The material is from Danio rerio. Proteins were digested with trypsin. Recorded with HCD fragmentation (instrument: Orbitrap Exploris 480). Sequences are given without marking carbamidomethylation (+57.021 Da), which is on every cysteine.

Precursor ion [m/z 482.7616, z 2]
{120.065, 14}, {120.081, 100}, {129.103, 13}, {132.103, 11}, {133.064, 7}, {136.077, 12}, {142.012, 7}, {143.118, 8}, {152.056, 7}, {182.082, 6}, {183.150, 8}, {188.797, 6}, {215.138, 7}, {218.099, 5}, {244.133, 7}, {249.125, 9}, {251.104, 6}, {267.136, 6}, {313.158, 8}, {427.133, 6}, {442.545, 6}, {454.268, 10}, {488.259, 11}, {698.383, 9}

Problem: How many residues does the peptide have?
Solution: 8 residues.

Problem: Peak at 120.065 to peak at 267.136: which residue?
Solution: For a gap of 147.071, the match is phenylalanine (F), with residue mass 147.068.

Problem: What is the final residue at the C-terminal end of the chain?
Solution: Threonine (T).

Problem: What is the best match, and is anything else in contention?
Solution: {"KDPFPIFT": "98%"}

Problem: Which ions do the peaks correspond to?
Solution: y1 = 120.065, y2 = 267.136, b2 = 244.133, b4 = 488.259, b6 = 698.383, y2-H2O = 249.125, Imm-F = 120.081

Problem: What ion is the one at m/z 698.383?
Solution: The peak at m/z 698.383 belongs to b6, i.e. the first 6 residues (KDPFPI), charge 1+.

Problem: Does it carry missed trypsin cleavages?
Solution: Cleavage did not occur after K1; the total is 1.